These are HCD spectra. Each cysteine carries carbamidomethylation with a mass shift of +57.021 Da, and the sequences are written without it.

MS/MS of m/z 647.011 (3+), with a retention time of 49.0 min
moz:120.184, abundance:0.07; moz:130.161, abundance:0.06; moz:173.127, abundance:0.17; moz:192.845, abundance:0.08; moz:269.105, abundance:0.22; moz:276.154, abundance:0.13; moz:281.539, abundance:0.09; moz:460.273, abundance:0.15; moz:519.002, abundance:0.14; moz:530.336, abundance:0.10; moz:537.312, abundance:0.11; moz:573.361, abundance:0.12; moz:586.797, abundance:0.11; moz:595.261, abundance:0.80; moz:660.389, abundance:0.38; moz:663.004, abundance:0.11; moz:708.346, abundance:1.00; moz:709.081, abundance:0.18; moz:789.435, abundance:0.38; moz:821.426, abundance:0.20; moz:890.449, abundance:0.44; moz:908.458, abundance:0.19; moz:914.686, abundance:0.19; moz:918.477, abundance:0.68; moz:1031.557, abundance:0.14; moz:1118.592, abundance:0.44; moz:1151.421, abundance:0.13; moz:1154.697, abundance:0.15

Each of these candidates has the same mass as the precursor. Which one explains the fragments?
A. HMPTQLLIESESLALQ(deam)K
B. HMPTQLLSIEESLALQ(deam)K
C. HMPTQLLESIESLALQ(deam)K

B
Match counts for b and y ions: 10 for A, 13 for B and 10 for C.

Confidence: 0.99
Annotation: 269.105 [b2], 276.154 [y2], 460.273 [y4], 573.361 [y5], 595.261 [b5], 660.389 [y6], 708.346 [b6], 789.435 [y7], 821.426 [b7], 890.449 [b8-18], 908.458 [b8], 918.477 [y8], 1031.557 [y9], 1118.592 [y10]